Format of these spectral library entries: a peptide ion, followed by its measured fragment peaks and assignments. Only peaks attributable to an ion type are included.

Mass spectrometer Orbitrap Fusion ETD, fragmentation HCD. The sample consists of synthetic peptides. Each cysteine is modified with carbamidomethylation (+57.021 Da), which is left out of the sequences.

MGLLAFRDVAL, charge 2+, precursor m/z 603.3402
104.053 = 136 (imm. M)
120.081 = 191 (imm. F)
132.102 = 147 (y1+)
161.073 = 17 (a2+)
171.112 = 53 (int GL)
185.128 = 41 (y2-H2O+)
189.069 = 344 (b2+)
199.180 = 105 (int LL-CO)
203.138 = 169 (y2+)
227.175 = 50 (int LL)
274.158 = 19 (a3+)
284.196 = 51 (y3-H2O+)
302.152 = 522 (b3+)
355.234 = 22 (int GLLA)
387.244 = 77 (a4+)
415.232 = 19 (b4+)
452.740 = 67 (b8++)
458.281 = 40 (a5+)
486.279 = 18 (b5+)
502.274 = 20 (b9++)
573.340 = 92 (y5+)
702.393 = 25 (y6-H2O+)
720.402 = 474 (y6+)
773.431 = 104 (y7-H2O+)
791.440 = 1000 (y7+)
886.515 = 42 (y8-H2O+)
904.520 = 690 (y8+)
975.545 = 93 (a9+)
1003.539 = 264 (b9+)
1017.602 = 75 (y9+)
Match probability: 99%

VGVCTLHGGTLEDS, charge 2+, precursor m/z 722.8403
102.054 = 282 (imm. E)
106.050 = 527 (y1+)
110.071 = 782 (imm. H)
129.102 = 779 (a2+)
133.043 = 277 (imm. C(cam))
157.098 = 427 (b2+)
203.066 = 270 (y2-H2O+)
215.140 = 555 (int TL)
221.075 = 1000 (y2+)
243.133 = 193 (int LE)
256.167 = 193 (b3+)
482.741 = 293 (b10-H2O++)
491.743 = 299 (b10++)
612.319 = 196 (b6-H2O+)
670.323 = 278 (b13++)
713.840 = 504 (parent-H2O++)
767.376 = 556 (b7+)
881.424 = 266 (b9+)
964.458 = 315 (b10-H2O+)
982.469 = 963 (b10+)
1029.500 = 554 (y10+)
1077.542 = 333 (b11-H2O+)
1095.548 = 761 (b11+)
1189.521 = 828 (y11+)
1224.607 = 945 (b12+)
1345.628 = 283 (y13+)
Match probability: 99%

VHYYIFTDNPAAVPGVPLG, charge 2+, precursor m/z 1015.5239
120.081 = 16 (imm. F)
155.081 = 126 (int PG)
183.149 = 188 (int PL-CO)
189.123 = 44 (y2+)
211.144 = 231 (int PL)
237.135 = 63 (b2+)
240.133 = 15 (int PAA)
254.150 = 149 (int VPG)
286.176 = 1000 (y3+)
339.202 = 10 (int PAAV)
351.203 = 29 (int PGVP)
353.219 = 26 (int VPGV)
385.244 = 14 (y4+)
400.194 = 77 (b3+)
440.216 = 11 (int YYI)
464.287 = 47 (int PGVPL)
539.318 = 395 (y6+)
563.259 = 80 (b4+)
577.273 = 46 (b9++)
625.797 = 27 (b10++)
638.385 = 37 (y7+)
648.354 = 15 (a5+)
661.313 = 45 (b11++)
676.345 = 113 (b5+)
688.326 = 33 (b12-NH3++)
696.835 = 33 (b12++)
795.415 = 12 (a6+)
823.411 = 86 (b6+)
906.442 = 16 (b7-H2O+)
924.456 = 32 (b7+)
1039.480 = 71 (b8+)
1125.545 = 27 (a9+)
1126.534 = 12 (a9+ isotope)
1136.514 = 29 (b9-NH3+)
1153.529 = 192 (b9+)
1250.588 = 12 (b10+)
1293.628 = 13 (a11+)
1304.597 = 14 (b11-NH3+)
1321.619 = 45 (b11+)
1364.663 = 27 (a12+)
1375.635 = 28 (b12-NH3+)
1376.621 = 13 (b12-NH3+ isotope)
1392.657 = 134 (b12+)
1463.742 = 12 (a13+)
1464.723 = 16 (a13+ isotope)
1474.708 = 14 (b13-NH3+)
1475.708 = 15 (b13-NH3+ isotope)
1491.731 = 165 (b13+)
Match probability: 99%

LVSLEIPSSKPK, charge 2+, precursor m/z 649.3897
102.054 = 31 (imm. E)
129.102 = 239 (y1-H2O+)
130.085 = 57 (y1-NH3+)
147.113 = 194 (y1+)
173.127 = 117 (int SL-CO)
185.164 = 565 (a2+)
201.124 = 186 (int SL)
213.159 = 277 (b2+)
215.138 = 57 (int LE-CO)
243.134 = 35 (int LE)
244.163 = 140 (y2+)
282.179 = 158 (b3-H2O+)
300.189 = 138 (b3+)
330.166 = 217 (int SLE)
372.257 = 34 (y3+)
400.217 = 318 (int PSSK)
429.227 = 36 (int VSLE)
443.247 = 142 (y8++)
542.313 = 162 (b5+)
543.312 = 326 (y10++)
592.853 = 40 (y11++)
643.377 = 1000 (y6+)
756.464 = 280 (y7+)
867.485 = 37 (y8-H2O+)
885.506 = 271 (y8+)
998.568 = 154 (y9+)
1085.620 = 729 (y10+)
Match probability: 99%